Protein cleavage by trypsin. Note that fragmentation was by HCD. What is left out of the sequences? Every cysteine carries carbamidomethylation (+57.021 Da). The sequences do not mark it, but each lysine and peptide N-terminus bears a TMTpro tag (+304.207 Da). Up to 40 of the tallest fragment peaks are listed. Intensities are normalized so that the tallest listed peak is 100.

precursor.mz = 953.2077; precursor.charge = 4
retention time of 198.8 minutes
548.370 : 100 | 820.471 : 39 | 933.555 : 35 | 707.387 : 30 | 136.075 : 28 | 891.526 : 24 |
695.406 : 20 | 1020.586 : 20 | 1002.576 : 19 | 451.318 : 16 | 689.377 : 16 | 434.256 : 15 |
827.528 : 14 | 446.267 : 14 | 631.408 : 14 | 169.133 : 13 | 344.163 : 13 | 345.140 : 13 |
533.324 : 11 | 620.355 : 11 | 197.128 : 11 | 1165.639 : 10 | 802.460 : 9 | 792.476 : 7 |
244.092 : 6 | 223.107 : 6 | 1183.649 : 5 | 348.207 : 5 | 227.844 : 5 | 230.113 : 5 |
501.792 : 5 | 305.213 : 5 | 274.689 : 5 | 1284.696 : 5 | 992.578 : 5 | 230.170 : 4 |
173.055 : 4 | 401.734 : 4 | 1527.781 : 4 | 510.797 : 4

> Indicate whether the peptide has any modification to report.
Modified: yes (oxidation on M29).

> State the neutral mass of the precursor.
That works out to 3808.802 Da: (m/z − 1.00728) × 4.

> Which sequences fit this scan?
* EVSSLLSYTQDLTGDGDGEDGDGSDTPVM[Oxidation]PK 99%

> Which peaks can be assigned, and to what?
136.075 Imm-Y, 169.133 internal PV-CO, 173.055 internal GD, 197.128 internal PV, 230.113 internal TQ, 244.092 internal QD, 274.689 y2++, 305.213 cleaved tag, 344.163 internal PVM[Oxidation], 345.140 internal TQD, 348.207 y3++, 434.256 b1+, 446.267 y5++, 451.318 y1+, 533.324 b2+, 548.370 y2+, 620.355 b3+, 631.408 y3-CH4SO+, 689.377 b4-H2O+, 695.406 y3+, 707.387 b4+, 792.476 a5+, 802.460 b5-H2O+, 820.471 b5+, 827.528 y5-CH4SO+, 891.526 y5+, 933.555 b6+, 992.578 y6+, 1002.576 b7-H2O+, 1020.586 b7+, 1165.639 b8-H2O+, 1183.649 b8+, 1284.696 b9+, 1527.781 b11+

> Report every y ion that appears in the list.
y1, y2, y3, y5 and y6.

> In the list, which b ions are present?
b1, b2, b3, b4, b5, b6, b7, b8, b9 and b11.

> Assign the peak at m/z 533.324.
The peak at m/z 533.324 is assigned to b2+, which represents the first 2 residues (EV), charge 1+.